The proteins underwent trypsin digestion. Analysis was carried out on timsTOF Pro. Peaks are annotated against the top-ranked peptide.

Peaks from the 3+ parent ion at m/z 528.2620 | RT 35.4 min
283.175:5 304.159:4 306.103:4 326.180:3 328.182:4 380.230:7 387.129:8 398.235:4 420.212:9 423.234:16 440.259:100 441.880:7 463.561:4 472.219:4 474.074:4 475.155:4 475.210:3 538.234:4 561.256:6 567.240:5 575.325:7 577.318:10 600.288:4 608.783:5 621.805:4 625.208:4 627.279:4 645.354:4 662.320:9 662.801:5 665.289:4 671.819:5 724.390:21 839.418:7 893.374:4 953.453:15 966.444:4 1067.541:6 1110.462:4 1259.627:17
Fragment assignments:
- y4, 440.259
- y6, 724.390
- y4-NH3, 423.234
- y8, 953.453
- y5, 577.318
- y7 2+, 420.212
- y11-H2O 2+, 662.320
- y7, 839.418
- y11-NH3 2+, 662.801
- y3-NH3, 326.180
Proposed peptide: LQQM[Oxidation]LNDFHPPAR
Estimated probability: 90%
Chemical formula: C69H107N21O20S
Explained intensity: 56%
Backbone bonds with an ion: 5 of 12
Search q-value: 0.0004
Observed mass: 1581.764 Da
Order not fixed by the main ion series: L1-L5, P10-R13